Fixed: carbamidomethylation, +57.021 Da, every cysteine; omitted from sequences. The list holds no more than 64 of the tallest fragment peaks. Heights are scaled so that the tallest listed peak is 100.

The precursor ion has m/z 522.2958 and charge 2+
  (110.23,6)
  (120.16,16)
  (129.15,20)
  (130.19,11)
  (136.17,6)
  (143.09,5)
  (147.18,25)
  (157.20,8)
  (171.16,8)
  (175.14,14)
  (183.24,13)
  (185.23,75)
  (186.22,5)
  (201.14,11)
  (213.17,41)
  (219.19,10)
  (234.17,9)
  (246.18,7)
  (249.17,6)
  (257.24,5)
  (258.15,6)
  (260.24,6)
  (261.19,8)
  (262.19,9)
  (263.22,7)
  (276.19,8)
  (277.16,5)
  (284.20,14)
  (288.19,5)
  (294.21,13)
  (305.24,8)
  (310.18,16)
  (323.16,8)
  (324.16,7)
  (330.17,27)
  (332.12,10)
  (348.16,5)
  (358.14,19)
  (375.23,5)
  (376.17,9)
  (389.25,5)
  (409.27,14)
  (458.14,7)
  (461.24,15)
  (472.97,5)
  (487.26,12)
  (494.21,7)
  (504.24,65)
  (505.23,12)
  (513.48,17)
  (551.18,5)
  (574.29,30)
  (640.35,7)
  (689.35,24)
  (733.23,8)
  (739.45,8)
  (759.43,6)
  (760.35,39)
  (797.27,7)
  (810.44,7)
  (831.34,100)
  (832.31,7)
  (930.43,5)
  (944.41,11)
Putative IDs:
1. VLAADGQLTR [99%]
Calculated mass: 1042.5771 Da
Precursor error: -0.1 ppm
Explained intensity: 43%
Bond coverage: 8 of 9
From protein: Uncharacterized protein (SPN3US_0001, G5DE94)
Protein's organism: Salmonella phage
Precursor neutral mass: 1042.577 Da
Residues the ladder does not order: G6-Q7
Labelled peaks: 175.14 [y1], 185.23 [a2], 213.17 [b2], 258.15 [y2-H2O], 276.19 [y2], 284.20 [b3], 389.25 [y3], 513.48 [precursor-H2O++], 574.29 [y5], 689.35 [y6], 760.35 [y7], 831.34 [y8], 832.31 [y8 13C], 944.41 [y9]

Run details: The biological material was derived from Salmonella phage SPN3US. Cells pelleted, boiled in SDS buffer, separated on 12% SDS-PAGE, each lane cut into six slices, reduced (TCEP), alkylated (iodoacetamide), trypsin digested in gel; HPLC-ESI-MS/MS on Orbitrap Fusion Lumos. Recorded for this sample: material: cells; medium: M9CA medium with glucose. Proteolysis was carried out with trypsin. Instrument used: Orbitrap Fusion Lumos. The fragment scans are low resolution (about ±0.5 m/z).